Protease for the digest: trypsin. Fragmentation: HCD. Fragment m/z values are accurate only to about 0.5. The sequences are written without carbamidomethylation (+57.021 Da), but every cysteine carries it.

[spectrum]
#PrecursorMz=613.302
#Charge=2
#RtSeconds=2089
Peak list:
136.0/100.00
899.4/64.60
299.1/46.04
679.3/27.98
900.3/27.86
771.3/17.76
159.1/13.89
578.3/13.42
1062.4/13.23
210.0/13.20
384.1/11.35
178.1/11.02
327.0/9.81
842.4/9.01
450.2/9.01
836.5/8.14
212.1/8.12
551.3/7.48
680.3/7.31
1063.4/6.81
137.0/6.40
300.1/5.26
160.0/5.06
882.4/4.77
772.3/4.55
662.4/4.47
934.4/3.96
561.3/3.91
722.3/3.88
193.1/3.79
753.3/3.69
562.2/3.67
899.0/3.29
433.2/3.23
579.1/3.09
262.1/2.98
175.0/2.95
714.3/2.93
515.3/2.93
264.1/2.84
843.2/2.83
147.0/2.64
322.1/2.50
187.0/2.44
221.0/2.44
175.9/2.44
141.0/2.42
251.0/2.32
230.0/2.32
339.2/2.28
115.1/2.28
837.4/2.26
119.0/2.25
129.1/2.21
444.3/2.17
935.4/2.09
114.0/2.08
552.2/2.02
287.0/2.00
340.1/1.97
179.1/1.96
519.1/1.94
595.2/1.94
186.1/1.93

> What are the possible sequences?
YYGYTGAFRK [firm, 99%]

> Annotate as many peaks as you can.
y_1-18 129.1, y_1 147.0, a_2 299.1, b_2 327.0, b_3 384.1, y_3-17 433.2, y_3 450.2, a_4 519.1, y_5-17 561.3, y_5 578.3, y_6-17 662.4, y_6 679.3, y_6+i 680.3, y_7 842.4, y_7+i 843.2, y_8-17 882.4, y_8 899.4, y_8+i 900.3, y_9 or b_9-17 1062.4

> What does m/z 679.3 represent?
The identity of the m/z 679.3 peak is y_6: the last 6 residues (TGAFRK), charge 1+.